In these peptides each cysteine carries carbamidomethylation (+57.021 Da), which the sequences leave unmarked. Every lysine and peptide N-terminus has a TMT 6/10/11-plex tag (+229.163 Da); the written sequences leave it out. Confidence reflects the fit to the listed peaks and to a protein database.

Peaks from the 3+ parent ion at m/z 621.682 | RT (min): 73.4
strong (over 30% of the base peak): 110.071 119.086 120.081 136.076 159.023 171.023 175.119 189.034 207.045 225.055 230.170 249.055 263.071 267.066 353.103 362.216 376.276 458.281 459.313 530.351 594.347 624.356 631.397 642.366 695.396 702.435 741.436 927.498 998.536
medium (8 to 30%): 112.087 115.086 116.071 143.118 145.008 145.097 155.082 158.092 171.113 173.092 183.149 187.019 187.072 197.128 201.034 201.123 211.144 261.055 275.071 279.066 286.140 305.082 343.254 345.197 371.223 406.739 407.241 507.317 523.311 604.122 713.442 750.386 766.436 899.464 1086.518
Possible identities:
  LDPSVADAVATAM[Oxidation]K (prob. 0.99)
Modifications: oxidation on M13; Share of listed intensity explained: 37%; Cleavages seen: 11 of 13
Peak assignments:
ion	m/z
cleaved tag	230.170
int VAD	286.140
b1	343.254
y1	376.276
b2	458.281
y2-64	459.313
y2	523.311
y3-64	530.351
y3	594.347
b4-18	624.356
y4-64	631.397
b4	642.366
y4	695.396
y5-64	702.435
a5	713.442
b5	741.436
y5	766.436
b7	927.498
b8	998.536

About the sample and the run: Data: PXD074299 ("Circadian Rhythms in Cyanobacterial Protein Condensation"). This one is from Synechococcus elongatus PCC 7942 = FACHB-805. The sample: strain: PCC 7942; time: dawn; extract: soluble supernatant fraction. The protease used was trypsin. The fragmentation method was HCD, and the measurements were made on Orbitrap Fusion Lumos.